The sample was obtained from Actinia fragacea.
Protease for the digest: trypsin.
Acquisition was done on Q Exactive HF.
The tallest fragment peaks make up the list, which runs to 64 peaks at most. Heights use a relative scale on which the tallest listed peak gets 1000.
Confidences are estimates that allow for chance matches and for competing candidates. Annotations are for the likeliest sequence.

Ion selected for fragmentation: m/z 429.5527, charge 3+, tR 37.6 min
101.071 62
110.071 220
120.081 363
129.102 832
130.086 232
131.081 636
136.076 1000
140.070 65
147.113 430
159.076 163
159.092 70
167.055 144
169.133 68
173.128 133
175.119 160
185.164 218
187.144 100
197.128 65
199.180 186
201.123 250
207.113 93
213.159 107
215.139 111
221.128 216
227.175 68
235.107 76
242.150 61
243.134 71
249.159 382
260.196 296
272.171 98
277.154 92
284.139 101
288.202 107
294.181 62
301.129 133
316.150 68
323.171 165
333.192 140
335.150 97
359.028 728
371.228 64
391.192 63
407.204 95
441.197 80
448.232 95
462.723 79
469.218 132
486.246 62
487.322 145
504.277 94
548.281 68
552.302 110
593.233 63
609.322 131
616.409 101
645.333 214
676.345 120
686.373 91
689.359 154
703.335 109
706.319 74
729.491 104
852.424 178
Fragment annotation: 147.113 is y1 +K, 260.196 is y2 +L, 552.302 is y4 +YE, 689.359 is y5 +H, 852.424 is y6 +Y, 159.076 is b2 +SA, 129.102 is y1-18, 130.086 is y1-17, 371.228 is y3-18, 131.081 is a2, 593.233 is int YHYE, 110.071 is immonium H, 136.076 is immonium Y
Leading candidate: SAYLYHYELK
Chance of being right: 0.99
Modifications: none
Chemical formula: C62H87N13O17
Calculated mass: 1285.6343 Da
Precursor error: +1.5 ppm
Bonds covered: 6 of 9
Source protein: Ras GTPase-activating-like protein IQGAP1 isoform X1 (LOC116297454, A0A6P8IA18)
Protein positions: 441-450
Observed mass: 1285.636 Da
Order not fixed by the main ion series: S1-A2, Y3-L4, Y7-E8